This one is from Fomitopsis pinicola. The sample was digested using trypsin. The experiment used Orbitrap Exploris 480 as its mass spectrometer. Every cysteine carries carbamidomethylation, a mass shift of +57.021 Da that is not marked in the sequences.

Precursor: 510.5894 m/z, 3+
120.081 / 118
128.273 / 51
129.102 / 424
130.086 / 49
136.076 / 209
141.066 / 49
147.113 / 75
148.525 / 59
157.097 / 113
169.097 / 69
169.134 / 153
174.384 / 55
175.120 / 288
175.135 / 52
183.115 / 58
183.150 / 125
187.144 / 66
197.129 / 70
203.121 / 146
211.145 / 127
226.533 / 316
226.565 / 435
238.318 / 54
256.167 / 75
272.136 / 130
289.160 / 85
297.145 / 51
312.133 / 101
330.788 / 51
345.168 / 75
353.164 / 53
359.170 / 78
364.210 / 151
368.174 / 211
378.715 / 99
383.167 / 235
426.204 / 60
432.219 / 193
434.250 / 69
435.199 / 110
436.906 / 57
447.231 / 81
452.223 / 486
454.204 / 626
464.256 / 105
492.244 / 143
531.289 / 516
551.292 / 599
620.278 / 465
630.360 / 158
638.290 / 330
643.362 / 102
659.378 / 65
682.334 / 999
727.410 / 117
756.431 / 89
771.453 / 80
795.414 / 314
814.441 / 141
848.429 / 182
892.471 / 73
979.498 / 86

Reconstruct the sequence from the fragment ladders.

At charge 3+, a precursor m/z of 510.5894 gives a neutral mass of 1528.746 Da.

y series | from C-terminus | start H2O + H+ (19.018):
y1 175.120: +156.102 = R
y2 289.160: +114.040 = N
y3 452.223: +163.063 = Y
y4 551.292: +99.069 = V
y5 682.334: +131.042 = M
y6 795.414: +113.080 = L/I
y7 892.471: +97.057 = P
y8 979.498: +87.027 = S
Remaining mass between the last y ion and MH+: 550.26 = residues not identified by this step

Beginning at a proton (1.007), read the b ions from the N-terminus:
b ion 312.133: +311.126 = residues not identified by this step
b ion 383.167: +71.034 = A
b ion 454.204: +71.037 = A
b ion 638.290: +184.086 = a gap, perhaps P + S
b ion 848.429: +210.139 = a gap, perhaps L/I + P

Between the cleavages of b 454.204 and y 979.498, by the precursor mass: 97.06 = P

Combined: [311.126 Da]AAPSPLMVYNR. These steps give only the mass of each gap. Each L may be isoleucine.

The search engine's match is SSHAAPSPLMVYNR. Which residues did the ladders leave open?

311.126 Da is SSH, whose residues add up to 311.123.
Its calculated mass is 1528.746 Da, and the precursor gives 1528.746.

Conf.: 0.99
Explained peaks: 175.120 [y1] | 289.160 [y2] | 452.223 [y3] | 551.292 [y4] | 682.334 [y5] | 795.414 [y6] | 892.471 [y7] | 979.498 [y8] | 312.133 [b3] | 383.167 [b4] | 454.204 [b5] | 638.290 [b7] | 368.174 [b8^2] | 848.429 [b9] | 272.136 [y2-NH3] | 435.199 [y3-NH3] | 620.278 [b7-H2O] | 359.170 [b8-H2O^2] | 169.097 [AP internal] | 183.150 [PL-CO internal] | 211.145 [PL internal] | 136.076 [imm(Y)]